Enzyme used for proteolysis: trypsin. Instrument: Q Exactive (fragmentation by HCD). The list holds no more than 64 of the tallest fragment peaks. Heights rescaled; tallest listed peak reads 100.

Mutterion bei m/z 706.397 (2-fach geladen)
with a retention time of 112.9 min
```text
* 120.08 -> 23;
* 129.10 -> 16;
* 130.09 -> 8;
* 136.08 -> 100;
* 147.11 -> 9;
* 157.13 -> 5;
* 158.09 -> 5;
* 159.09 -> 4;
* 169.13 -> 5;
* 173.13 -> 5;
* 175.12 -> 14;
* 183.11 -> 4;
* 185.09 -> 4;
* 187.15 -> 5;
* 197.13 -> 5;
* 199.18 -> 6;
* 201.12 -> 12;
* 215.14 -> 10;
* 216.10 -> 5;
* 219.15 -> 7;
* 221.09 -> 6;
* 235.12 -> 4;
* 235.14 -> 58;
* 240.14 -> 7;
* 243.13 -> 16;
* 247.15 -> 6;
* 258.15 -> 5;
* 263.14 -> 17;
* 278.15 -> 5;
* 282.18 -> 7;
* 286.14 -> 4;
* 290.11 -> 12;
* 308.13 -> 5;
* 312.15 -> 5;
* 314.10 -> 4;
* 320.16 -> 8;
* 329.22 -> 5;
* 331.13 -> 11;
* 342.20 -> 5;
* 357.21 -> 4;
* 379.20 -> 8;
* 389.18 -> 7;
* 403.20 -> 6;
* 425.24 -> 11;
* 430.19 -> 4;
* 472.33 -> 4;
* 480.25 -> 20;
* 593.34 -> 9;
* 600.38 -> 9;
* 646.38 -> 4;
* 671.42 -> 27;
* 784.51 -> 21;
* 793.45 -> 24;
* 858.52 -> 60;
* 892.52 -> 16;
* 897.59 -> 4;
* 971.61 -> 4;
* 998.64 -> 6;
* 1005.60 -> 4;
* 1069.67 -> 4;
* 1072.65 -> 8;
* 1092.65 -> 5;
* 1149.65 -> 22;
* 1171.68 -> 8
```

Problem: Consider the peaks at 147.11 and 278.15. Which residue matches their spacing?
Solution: Measured gap 131.04 versus residue mass 131.04: a match to methionine (M).

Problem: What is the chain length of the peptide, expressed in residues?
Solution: 13 amino acid residues.

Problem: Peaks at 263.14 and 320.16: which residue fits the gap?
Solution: The two peaks differ by 57.02; this matches glycine (G), residue mass 57.02.

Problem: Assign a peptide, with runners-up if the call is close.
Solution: VYGSLVSLLTTMK
Confidence: firm, 99%
Competing matches: none close

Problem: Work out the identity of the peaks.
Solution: y(1)-18 (129.10); y(1)-17 (130.09); imm(Y) (136.08); y(1) (147.11); SL-28 internal (173.13); SL-18 internal (183.11); LT-28 internal (187.15); LT-18 internal (197.13); SL internal (201.12); LT internal (215.14); YG internal (221.09); a(2) (235.14); GSL-18 internal (240.14); GSL internal (258.15); b(2) (263.14); y(2) (278.15); YGS-18 internal (290.11); YGS internal (308.13); b(3) (320.16); GSLV internal (357.21); y(3) (379.20); b(4)-18 (389.18); y(4) (480.25); y(5) (593.34); y(7) (793.45); y(8) (892.52); y(9) (1005.60); y(11) (1149.65)

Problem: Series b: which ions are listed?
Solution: b2 and b3.

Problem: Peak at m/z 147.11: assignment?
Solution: The identity of the m/z 147.11 peak is y(1): the last residue (K), charge 1+.